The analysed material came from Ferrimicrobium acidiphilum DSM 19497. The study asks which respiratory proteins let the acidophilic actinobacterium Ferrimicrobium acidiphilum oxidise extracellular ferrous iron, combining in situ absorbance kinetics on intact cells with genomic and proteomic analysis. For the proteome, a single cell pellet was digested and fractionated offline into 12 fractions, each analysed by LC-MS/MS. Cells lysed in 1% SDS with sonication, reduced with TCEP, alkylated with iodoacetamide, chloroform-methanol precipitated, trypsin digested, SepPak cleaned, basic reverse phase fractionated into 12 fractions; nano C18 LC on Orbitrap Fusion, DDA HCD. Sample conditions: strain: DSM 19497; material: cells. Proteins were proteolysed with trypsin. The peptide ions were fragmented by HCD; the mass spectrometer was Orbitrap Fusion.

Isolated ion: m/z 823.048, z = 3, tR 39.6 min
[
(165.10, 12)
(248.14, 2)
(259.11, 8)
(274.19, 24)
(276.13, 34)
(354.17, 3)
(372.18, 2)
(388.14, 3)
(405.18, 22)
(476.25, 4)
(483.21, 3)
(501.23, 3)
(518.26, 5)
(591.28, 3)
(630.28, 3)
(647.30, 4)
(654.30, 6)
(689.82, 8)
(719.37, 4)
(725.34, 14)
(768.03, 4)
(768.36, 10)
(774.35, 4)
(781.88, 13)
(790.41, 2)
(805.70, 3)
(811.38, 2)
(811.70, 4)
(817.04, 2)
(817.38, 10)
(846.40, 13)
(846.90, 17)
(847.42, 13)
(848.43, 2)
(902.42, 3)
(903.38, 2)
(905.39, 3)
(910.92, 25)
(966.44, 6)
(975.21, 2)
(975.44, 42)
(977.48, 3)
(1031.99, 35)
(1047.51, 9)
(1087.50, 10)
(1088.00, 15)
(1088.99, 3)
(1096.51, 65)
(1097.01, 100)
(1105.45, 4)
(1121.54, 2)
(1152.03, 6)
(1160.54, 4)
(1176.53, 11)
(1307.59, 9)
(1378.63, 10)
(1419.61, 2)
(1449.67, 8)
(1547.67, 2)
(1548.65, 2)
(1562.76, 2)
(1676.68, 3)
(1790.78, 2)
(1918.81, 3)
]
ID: FQELEEQ[Deamidated]LAAMEAEGAKDSDVR, 0.99
Bond coverage: 15 of 21 | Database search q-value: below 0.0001 | From protein: DNA-directed RNA polymerase subunit beta' (rpoC, A0A0D8FX28) | Protein's organism: Ferrimicrobium acidiphilum | Residues the ladder does not order: F1-Q2, M11-E12, A13-G15, S19-D20, V21-R22
Peak labels: y2+ +VR at 274.19 | y4+ +SD at 476.25 | y5+ +D at 591.28 | y6+ +K at 719.37 | y7+ +A at 790.41 | y10+ +AEG at 1047.51 | y12+ +ME at 1307.59 | y12++ at 654.30 | y13+ +A at 1378.63 | y13++ at 689.82 | y14+ +A at 1449.67 | y14++ at 725.34 | y15+ +L at 1562.76 | y15++ at 781.88 | y16++ +Q[Deamidated] at 846.40 | y17++ +E at 910.92 | y18++ +E at 975.44 | y19++ +L at 1031.99 | y20++ +E at 1096.51 | b2+ +FQ at 276.13 | b3+ +E at 405.18 | b4+ +L at 518.26 | b5+ +E at 647.30 | b7+ +EQ[Deamidated] at 905.39 | b10+ +LAA at 1160.54 | y18-H2O++ at 966.44 | y20-H2O++ at 1087.50 | y20-NH3++ at 1088.00 | y21-NH3++ at 1152.03 | b2-NH3+ at 259.11 | b5-NH3+ at 630.28 | a2+ at 248.14 | precursor-H2O+++ at 817.04 | precursor-NH3+++ at 817.38 | int. ELE-H2O at 354.17 | int. ELE at 372.18 | y16++ isotope at 846.90 | y20++ isotope at 1097.01